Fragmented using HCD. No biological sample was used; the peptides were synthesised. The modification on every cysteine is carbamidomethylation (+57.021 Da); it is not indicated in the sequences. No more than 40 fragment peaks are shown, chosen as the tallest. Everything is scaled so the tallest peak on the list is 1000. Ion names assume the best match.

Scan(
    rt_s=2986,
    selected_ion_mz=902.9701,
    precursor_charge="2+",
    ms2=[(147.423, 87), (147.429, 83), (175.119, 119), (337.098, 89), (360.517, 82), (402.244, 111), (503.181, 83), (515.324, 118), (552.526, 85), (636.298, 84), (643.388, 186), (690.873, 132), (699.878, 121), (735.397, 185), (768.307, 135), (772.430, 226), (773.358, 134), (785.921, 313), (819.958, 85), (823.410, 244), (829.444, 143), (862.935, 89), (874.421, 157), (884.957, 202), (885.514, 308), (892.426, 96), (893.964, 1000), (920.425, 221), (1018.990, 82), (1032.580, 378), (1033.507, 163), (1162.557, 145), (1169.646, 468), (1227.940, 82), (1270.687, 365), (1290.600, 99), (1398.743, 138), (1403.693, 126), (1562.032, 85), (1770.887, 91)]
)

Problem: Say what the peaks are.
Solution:
m/z 175.119: y1
m/z 402.244: y4
m/z 515.324: y5
m/z 636.298: b6
m/z 643.388: y6
m/z 690.873: y12-H2O^2
m/z 699.878: y12^2
m/z 735.397: y13^2
m/z 772.430: y7
m/z 773.358: b7
m/z 785.921: y14^2
m/z 829.444: y15^2
m/z 885.514: y8
m/z 892.426: a8
m/z 893.964: precursor-H2O^2
m/z 920.425: b8
m/z 1032.580: y9
m/z 1033.507: b9
m/z 1162.557: b10
m/z 1169.646: y10
m/z 1270.687: y11
m/z 1290.600: b11
m/z 1398.743: y12
m/z 1403.693: b12

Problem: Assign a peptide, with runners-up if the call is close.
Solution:
1. FSTAQTHFLEQLGGLR (confident, 99%)